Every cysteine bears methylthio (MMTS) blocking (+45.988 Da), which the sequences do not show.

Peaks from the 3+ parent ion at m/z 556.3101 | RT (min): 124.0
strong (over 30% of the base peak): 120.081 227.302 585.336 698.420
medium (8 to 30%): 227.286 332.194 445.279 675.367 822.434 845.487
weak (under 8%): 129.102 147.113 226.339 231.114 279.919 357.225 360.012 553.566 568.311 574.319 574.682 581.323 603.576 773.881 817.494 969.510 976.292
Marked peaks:
120.081 → immonium F
585.336 → b5
698.420 → b6
675.367 → y6
822.434 → y7
845.487 → b7
445.279 → y4
332.194 → y3
817.494 → a7
574.319 → y5
969.510 → y8
129.102 → y1-18
147.113 → y1
357.225 → b3
568.311 → b5-17
Likeliest peptide: RSLLDIFFTELGQK, probability 99%
Modifications: none
Calculated monoisotopic mass: 1665.9090 Da
Precursor error: -0.3 ppm
Observed mass: 1665.908 Da
Order not shown by the fragments: R1-L3, L4-D5, G12-Q13

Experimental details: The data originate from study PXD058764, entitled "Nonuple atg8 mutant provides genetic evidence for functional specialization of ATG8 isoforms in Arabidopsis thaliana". Biological source: Arabidopsis thaliana. Sample conditions: strain: Col-0; material: seedlings, 7-day-old; extract: streptavidin pull-down of biotinylated proteins, on-bead trypsin digest. The proteins underwent trypsin digestion. These are HCD spectra acquired on Orbitrap Exploris 480.